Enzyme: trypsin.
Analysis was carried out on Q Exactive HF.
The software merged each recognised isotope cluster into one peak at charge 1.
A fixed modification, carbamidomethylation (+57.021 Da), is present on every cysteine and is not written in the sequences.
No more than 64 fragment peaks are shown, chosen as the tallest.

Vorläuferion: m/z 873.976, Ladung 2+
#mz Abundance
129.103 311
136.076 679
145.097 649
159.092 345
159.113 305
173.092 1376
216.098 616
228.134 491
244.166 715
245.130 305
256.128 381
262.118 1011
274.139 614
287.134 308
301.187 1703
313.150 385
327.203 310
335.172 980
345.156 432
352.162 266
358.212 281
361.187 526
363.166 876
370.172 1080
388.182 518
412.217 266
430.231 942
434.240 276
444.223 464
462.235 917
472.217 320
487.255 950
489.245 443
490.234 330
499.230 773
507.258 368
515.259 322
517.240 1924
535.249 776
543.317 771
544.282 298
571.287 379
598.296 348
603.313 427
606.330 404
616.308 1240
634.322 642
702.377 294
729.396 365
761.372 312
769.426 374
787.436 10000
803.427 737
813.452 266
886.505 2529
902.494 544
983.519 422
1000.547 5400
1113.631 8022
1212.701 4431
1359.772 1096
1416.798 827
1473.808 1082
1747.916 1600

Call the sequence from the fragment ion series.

The precursor has m/z 873.976 and charge 2+, which gives a neutral mass of 1745.937 Da.

From the C-terminus, the y series, with water plus one proton (19.018) as its origin:
y2 244.166: +225.148 = a gap (could be K + P, in either order)
y3 301.187: +57.021 = G
y4 430.231: +129.044 = E
y5 543.317: +113.086 = L/I
y7 787.436: +244.119 = a gap (could be F + P, or L/I + M, in either order)
y8 886.505: +99.069 = V
y9 1000.547: +114.042 = N
y10 1113.631: +113.084 = L/I
y11 1212.701: +99.070 = V
y12 1359.772: +147.071 = F
y13 1416.798: +57.026 = G
y14 1473.808: +57.010 = G
Last y ion to whole peptide (MH+): 273.14 = a stretch of undetermined residues

b ladder, starting at 1.007 for a proton, read from the N-terminus:
b2 173.092: +172.085 = a gap (could be A + T, in either order)
b3 274.139: +101.047 = T
b 388.182: +114.043 = a mass that would fit N, or G + G
b 535.249: +147.067 = F
b 634.322: +99.073 = V

Sequence with mass gaps: [gap 172.085]TGGFVLNV[gap 244.119]LEG[gap 225.148]. Read L as L or I.

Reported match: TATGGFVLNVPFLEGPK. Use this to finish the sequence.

- TA: calculated 172.085, observed 172.085
- PF: calculated 244.121, observed 244.119
- PK: calculated 225.148, observed 225.148
Peptide mass: 1745.935 Da (calculated).

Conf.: 0.99
Peak assignments: y1-18 at 129.10, a2 at 145.10, b2 at 173.09, internal TGG at 216.10, internal LN at 228.13, y2 at 244.17, internal PF at 245.13, b3-18 at 256.13, internal GGF at 262.12, b3 at 274.14, internal ATGG at 287.13, y3 at 301.19, b4-18 at 313.15, internal VLN at 327.20, internal PFL at 358.21, internal GGFV at 361.19, internal TGGF at 363.17, b5-18 at 370.17, b5 at 388.18, y4-18 at 412.22, y4 at 430.23, internal PFLE at 487.26, a6 at 507.26, b6-18 at 517.24, b6 at 535.25, y5 at 543.32, b7-18 at 616.31, b7 at 634.32, b8-18 at 729.40, y7-18 at 769.43, y7 at 787.44, y8 at 886.51, y9-17 at 983.52, y9 at 1000.55, y10 at 1113.63, y11 at 1212.70, y12 at 1359.77, y13 at 1416.80, y14 at 1473.81